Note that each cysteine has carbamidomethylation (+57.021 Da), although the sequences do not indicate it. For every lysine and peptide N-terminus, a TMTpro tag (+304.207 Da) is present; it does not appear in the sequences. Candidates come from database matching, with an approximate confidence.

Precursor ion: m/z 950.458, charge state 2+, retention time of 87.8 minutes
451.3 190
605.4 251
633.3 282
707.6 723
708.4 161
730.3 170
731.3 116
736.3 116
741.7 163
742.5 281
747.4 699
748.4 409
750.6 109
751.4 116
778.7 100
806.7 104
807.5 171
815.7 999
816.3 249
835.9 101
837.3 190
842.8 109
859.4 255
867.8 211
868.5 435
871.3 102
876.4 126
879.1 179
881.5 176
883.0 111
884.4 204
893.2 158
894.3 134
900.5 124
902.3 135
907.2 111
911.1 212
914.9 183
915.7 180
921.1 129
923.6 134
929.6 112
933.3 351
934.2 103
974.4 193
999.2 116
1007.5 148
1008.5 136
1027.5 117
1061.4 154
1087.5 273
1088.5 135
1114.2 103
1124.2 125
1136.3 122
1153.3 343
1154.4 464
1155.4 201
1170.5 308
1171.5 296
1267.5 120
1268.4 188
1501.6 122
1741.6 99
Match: NTLNPYYNESFSF 0.60
Peak labels: {"893.2": "y7+", "1153.3": "y9+ +PY", "1267.5": "y10+ +N", "633.3": "b3+ +NTL", "747.4": "b4+ +N", "1007.5": "b6+ +PY", "1170.5": "b7+ +Y", "605.4": "a3+", "816.3": "a5+", "730.3": "y6+ or b4-NH3+", "748.4": "b4+ iso1"}

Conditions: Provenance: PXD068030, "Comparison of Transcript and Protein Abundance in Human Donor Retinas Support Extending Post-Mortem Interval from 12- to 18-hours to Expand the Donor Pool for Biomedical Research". The sample under study is from Homo sapiens. The sample: material: retina (macular punch inferior to fovea); mixed in multiplex: post-mortem interval 12 h and 18 h, 7 donors; fraction: high pH fraction 25% acetonitrile. Digestion was done with trypsin. The measurements used Orbitrap Eclipse as the mass spectrometer and CID for fragmentation. Low-resolution MS/MS; allow 0.5 m/z on fragment masses.